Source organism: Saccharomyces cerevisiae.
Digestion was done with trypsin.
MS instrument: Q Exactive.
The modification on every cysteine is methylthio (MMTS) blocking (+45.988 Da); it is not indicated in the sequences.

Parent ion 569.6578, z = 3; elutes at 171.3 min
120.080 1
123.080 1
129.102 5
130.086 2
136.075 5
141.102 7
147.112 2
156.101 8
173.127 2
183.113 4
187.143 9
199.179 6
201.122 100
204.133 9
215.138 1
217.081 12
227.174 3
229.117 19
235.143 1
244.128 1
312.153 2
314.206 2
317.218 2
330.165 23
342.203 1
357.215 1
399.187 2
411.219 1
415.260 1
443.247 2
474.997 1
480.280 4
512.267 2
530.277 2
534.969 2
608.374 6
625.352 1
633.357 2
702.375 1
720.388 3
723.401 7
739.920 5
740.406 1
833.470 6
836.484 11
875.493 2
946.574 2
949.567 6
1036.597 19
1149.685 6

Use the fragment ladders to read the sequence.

Since the precursor at m/z 569.6578 has charge 3+, its neutral mass is 1705.952 Da.

Reading from the C-terminal end, the y series starts at water plus a proton (19.018):
y1 147.112: +128.094 = K
y2 204.133: +57.021 = G
y3 317.218: +113.085 = L/I
y4 480.280: +163.062 = Y
y5 608.374: +128.094 = K
y6 723.401: +115.027 = D
y7 836.484: +113.083 = L/I
y8 949.567: +113.083 = L/I
y9 1036.597: +87.030 = S
y10 1149.685: +113.088 = L/I
Gap from the last y ion to MH+: 557.27 = a stretch of undetermined residues

Start at 1.007 (a proton) and follow the b series from the N-terminus:
b2 229.117: +228.110 = a mass that would fit D + L/I, or E + V, or M + P
b3 330.165: +101.048 = T

Given the precursor mass, the b ion at 330.165 and the y ion at 1149.685 break bonds that are 228.12 apart: a mass that would fit D + L/I, or E + V

Partial sequence: <228.110>T<228.12>LSLLDKYLGK. Read L as L or I.

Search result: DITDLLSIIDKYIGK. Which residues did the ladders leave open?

DI accounts for the 228.110 gap (calc. 228.111).
DL accounts for the 228.12 gap (calc. 228.111).
The whole peptide comes to 1705.950 Da, against 1705.952 measured.

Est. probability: 98%
Peak identities: 201.12 is a2, 330.17 is b3, 1036.60 is y9, 229.12 is b2, 217.08 is int(TD), 836.48 is y7, 187.14 is int(IT-CO), 204.13 is y2, 723.40 is y6, 949.57 is y8, 199.18 is int(LL-CO), 608.37 is y5, 1149.69 is y10, 136.08 is immonium Y, 129.10 is y1-H2O, 739.92 is y13++, 480.28 is y4, 227.17 is int(LL), 312.15 is b3-H2O, 130.09 is y1-NH3, 443.25 is int(ITDL), 317.22 is y3, 314.21 is int(LLS), 147.11 is y1, 215.14 is int(IT), 357.22 is int(IDK), 342.20 is int(DLL), 244.13 is int(DK)